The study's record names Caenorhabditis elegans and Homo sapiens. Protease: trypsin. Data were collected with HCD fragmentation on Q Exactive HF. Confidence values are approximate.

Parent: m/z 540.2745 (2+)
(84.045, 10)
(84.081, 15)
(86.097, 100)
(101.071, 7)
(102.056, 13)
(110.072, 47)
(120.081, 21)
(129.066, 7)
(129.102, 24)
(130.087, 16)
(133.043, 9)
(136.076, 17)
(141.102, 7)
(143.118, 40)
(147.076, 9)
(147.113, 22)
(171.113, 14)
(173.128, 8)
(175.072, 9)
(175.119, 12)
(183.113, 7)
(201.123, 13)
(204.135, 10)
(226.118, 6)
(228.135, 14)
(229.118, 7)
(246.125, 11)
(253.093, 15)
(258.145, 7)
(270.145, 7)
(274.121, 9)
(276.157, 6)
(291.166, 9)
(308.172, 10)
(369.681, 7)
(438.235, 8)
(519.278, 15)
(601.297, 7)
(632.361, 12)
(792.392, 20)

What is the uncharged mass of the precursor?
M = (m/z − 1.00728) × 2 = 1078.534 Da.

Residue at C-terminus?
That is lysine (K).

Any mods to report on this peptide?
Yes, as follows: carbamidomethylation on C4.

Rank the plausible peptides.
SSIC(+57.02)IGSVEK
Posterior probability: 99%

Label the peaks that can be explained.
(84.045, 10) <immonium E-H2O>
(84.081, 15) <immonium K-NH3>
(86.097, 100) <immonium L/I>
(101.071, 7) <?>
(102.056, 13) <immonium E>
(110.072, 47) <?>
(120.081, 21) <?>
(129.066, 7) <?>
(129.102, 24) <y1-H2O>
(130.087, 16) <y1-NH3>
(133.043, 9) <immonium C(cam)>
(136.076, 17) <?>
(141.102, 7) <?>
(143.118, 40) <?>
(147.076, 9) <a2>
(147.113, 22) <y1>
(171.113, 14) <?>
(173.128, 8) <?>
(175.072, 9) <b2>
(175.119, 12) <?>
(183.113, 7) <?>
(201.123, 13) <?>
(204.135, 10) <?>
(226.118, 6) <?>
(228.135, 14) <?>
(229.118, 7) <?>
(246.125, 11) <?>
(253.093, 15) <?>
(258.145, 7) <y2-H2O>
(270.145, 7) <b3-H2O>
(274.121, 9) <?>
(276.157, 6) <y2>
(291.166, 9) <?>
(308.172, 10) <y6-NH3++>
(369.681, 7) <?>
(438.235, 8) <?>
(519.278, 15) <y5>
(601.297, 7) <?>
(632.361, 12) <y6>
(792.392, 20) <y7>

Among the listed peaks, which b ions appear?
b2.

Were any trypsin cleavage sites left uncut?
Zero.

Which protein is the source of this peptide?
T20D4.11-like domain-containing protein (CELE_F59E11.7, O16759, Caenorhabditis elegans), residues 185 to 194.